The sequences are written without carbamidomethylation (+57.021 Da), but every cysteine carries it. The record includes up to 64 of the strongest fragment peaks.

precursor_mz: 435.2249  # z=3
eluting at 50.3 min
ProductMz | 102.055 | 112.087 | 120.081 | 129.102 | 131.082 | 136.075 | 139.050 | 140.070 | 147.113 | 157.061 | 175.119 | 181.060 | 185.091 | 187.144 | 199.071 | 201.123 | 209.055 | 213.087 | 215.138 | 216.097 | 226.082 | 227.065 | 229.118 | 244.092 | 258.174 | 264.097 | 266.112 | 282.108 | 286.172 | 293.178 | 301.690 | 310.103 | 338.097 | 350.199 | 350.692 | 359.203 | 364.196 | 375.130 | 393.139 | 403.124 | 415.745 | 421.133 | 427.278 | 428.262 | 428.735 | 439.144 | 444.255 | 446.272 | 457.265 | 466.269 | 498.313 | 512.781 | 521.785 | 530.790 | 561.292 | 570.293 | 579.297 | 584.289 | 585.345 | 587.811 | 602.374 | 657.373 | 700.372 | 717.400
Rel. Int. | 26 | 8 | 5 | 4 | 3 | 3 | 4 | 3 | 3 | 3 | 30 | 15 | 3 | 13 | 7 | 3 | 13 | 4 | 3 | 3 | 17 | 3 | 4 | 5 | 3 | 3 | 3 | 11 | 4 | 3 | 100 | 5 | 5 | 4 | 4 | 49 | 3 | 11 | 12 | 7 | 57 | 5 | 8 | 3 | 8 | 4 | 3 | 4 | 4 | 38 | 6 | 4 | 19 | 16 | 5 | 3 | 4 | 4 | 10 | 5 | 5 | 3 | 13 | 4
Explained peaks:
mz,ion
175.12,y1 +R
258.17,y4++ +ALR
602.37,y5 +S
301.69,y5++
717.40,y6 +D
359.20,y6++
415.75,y7++ +L
466.27,y8++ +T
530.79,y9++ +E
587.81,y10++ +N
244.09,b2 +EN
427.28,y3-NH3
498.31,y4-NH3
585.35,y5-NH3
293.18,y5-NH3++
700.37,y6-NH3
350.20,y6-H2O++
350.69,y6-NH3++
457.27,y8-H2O++
521.79,y9-H2O++
579.30,y10-NH3++
226.08,b2-H2O
227.07,b2-NH3
102.06,a1
216.10,a2
187.14,TL-CO internal
201.12,LD-CO internal
215.14,TL internal
229.12,LD internal
428.26,SALR internal
112.09,immonium R-NH3
Top hit: ENETLDSALRR, 99%
Mods: none
Molecular formula: C52H90N18O21
Monoisotopic mass: 1302.6528 Da
Precursor mass error: +0.1 ppm
Explained intensity: 73%
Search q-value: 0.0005
Neutral mass: 1302.653 Da
Order taken from the database: A8-R10

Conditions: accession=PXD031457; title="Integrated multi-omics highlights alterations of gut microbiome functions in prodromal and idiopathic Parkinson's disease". Conditions of this sample: organism: human gut metagenome; material: feces; clinical group: idiopathic REM sleep behaviour disorder. Cleaved with trypsin. The data come from Q Exactive HF.